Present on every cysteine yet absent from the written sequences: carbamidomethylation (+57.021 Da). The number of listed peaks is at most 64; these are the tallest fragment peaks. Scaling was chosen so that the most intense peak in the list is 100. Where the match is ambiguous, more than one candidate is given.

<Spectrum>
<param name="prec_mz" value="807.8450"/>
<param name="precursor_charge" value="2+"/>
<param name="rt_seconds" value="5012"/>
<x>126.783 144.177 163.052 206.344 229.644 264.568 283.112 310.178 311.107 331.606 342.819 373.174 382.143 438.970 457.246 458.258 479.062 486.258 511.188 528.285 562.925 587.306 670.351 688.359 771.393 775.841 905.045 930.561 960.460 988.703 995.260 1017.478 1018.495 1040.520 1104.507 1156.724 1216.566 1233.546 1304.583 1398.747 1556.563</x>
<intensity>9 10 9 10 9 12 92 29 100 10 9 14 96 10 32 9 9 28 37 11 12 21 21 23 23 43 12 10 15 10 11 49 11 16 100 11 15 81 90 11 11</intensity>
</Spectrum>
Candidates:
1) M(+15.99)YAESGGM(+15.99)K(+100.02)AFYK [99%]
Mods: oxidation on M1, oxidation on M8 and succinylation on K9; Calculated mass: 1613.6742 Da; Backbone bonds with an ion: 8 of 12; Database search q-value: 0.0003; Source protein: Mitochondrial phosphate carrier protein 2 (PIC2, P40035); Organism: Saccharomyces cerevisiae; Order taken from the database: M1-Y2, G7-K9, Y12-K13
Annotation: 310.178 y2, 457.246 y3, 528.285 y4, 960.460 y7, 1017.478 y8, 1104.507 y9, 1233.546 y10, 1304.583 y11, 311.107 b2, 382.143 b3, 511.188 b4, 283.112 a2

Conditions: The biological material was derived from Saccharomyces cerevisiae. The sample: material: mitochondria (mitoplasts); genotype: wild type; extract: anti-succinyllysine enrichment. Protease: trypsin. Fragment spectra were generated by HCD and measured on LTQ Orbitrap Elite.